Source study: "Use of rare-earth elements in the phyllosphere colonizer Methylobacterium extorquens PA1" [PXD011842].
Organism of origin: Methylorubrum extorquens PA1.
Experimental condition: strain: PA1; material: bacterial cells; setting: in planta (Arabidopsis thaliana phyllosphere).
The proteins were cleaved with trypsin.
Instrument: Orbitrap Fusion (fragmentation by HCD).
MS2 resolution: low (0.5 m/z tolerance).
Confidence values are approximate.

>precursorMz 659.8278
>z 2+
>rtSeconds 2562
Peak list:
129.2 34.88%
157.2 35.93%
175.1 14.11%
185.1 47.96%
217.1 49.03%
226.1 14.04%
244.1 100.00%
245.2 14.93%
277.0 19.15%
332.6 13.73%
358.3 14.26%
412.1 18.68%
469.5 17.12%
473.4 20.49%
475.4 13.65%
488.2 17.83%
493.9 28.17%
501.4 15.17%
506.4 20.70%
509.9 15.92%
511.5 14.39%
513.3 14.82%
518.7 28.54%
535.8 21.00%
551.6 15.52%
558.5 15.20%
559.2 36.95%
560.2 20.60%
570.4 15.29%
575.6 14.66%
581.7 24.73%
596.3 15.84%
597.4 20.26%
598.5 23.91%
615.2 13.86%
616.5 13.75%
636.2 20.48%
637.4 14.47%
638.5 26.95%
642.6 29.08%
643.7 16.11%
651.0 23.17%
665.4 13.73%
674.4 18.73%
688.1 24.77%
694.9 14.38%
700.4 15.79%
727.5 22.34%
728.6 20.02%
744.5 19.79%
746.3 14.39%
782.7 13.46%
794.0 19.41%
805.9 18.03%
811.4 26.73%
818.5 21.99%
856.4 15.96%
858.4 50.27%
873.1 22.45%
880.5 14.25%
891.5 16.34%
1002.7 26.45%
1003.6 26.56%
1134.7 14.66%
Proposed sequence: AIM[Oxidation]EGGWQSVPK (prob. 98%)
Mods: oxidation on M3 | Chemical formula: C58H91N15O18S | Bonds covered: 4 of 11 | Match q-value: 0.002 | Measured neutral mass: 1317.641 Da
Marked peaks:
129.2,y1-H2O
157.2,a2
185.1,b2
226.1,y2-H2O
244.1,y2
651.0,precursor-H2O++
744.5,y6
858.4,y8